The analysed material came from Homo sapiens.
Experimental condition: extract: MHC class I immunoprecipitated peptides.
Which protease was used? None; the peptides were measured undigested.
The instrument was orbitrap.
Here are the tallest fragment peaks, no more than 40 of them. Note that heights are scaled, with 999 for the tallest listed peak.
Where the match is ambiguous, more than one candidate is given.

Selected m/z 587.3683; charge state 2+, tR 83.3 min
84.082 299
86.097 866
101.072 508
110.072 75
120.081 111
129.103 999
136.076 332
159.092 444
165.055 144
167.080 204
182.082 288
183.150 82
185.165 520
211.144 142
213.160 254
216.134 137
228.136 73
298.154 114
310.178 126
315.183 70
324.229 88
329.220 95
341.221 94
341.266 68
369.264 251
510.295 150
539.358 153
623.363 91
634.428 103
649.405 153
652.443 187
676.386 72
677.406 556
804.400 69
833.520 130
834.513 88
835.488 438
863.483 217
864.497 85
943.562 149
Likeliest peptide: IVQPIISKLY
Estimated probability: 90%
Mods: none; Theoretical neutral mass: 1172.7169 Da; Mass error: +4.4 ppm; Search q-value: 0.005; Measured neutral mass: 1172.722 Da
Marked peaks: imm. L/I at 86.097 | a2 at 185.165 | imm. Q at 101.072 | imm. Y at 136.076 | imm. K-NH3 at 84.082 | y1 at 182.082 | b2 at 213.160 | int. PIISKL at 652.443 | int. PIISK at 539.358 | y4 at 510.295 | y8-H2O at 943.562 | y7 at 833.520 | int. ISK at 329.220 | b3 at 341.221 | int. PII at 324.229